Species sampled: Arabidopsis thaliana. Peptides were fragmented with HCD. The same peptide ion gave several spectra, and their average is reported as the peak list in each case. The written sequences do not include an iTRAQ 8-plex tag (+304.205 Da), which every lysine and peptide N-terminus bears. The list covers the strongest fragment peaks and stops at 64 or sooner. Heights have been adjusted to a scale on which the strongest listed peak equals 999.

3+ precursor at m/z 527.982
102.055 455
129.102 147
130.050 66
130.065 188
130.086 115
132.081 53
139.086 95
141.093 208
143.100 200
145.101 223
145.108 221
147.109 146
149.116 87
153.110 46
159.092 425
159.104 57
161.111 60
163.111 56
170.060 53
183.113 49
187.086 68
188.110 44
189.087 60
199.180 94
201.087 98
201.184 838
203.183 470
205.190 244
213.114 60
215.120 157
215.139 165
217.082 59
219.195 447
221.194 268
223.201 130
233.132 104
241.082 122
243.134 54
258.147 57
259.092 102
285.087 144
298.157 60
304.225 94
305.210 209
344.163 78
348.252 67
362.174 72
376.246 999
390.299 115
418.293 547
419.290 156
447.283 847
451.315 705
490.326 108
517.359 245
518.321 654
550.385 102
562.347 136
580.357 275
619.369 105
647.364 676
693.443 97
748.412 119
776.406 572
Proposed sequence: AAAEELLEK (confidence 0.99)
PTMs: only the fixed ones
Theoretical neutral mass: 1580.9235 Da
Intensity explained: 45%
Cleavages seen: 8 of 8
Ions assigned: imm E = 102.055, cleaved tag = 305.210, a1 = 348.252, b1 = 376.246, a2 = 419.290, b2 = 447.283, y1 = 451.315, a3 = 490.326, b3 = 518.321, y2-H2O = 562.347, y2 = 580.357, a4 = 619.369, b4 = 647.364, y3 = 693.443, a5 = 748.412, b5 = 776.406